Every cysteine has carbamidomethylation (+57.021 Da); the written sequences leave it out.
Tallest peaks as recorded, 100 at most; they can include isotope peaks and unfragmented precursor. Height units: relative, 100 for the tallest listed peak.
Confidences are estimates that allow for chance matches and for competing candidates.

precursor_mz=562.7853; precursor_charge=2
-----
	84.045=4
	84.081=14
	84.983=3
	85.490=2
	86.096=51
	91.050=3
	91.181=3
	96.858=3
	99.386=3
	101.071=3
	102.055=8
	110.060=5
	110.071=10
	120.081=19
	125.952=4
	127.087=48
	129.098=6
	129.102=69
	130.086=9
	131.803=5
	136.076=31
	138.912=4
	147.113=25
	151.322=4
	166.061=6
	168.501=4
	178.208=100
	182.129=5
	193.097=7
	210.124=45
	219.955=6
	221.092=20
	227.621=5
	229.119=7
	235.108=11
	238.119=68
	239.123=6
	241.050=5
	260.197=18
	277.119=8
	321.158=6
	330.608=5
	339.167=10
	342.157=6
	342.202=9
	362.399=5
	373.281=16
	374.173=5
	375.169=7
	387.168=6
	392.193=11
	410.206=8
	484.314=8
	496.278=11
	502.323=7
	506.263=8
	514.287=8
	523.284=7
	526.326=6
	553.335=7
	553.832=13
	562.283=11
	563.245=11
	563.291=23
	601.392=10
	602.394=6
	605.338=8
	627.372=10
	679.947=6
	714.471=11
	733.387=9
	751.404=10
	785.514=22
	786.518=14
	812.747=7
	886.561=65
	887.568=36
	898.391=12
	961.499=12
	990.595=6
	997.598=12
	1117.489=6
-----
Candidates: no peptide assigned

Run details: Sample source (organism): Borreliella burgdorferi. Sample conditions: run type: fraction series; strain: B31-5A4; extract: total proteome, high pH reversed-phase fractionation; fraction: fraction 9.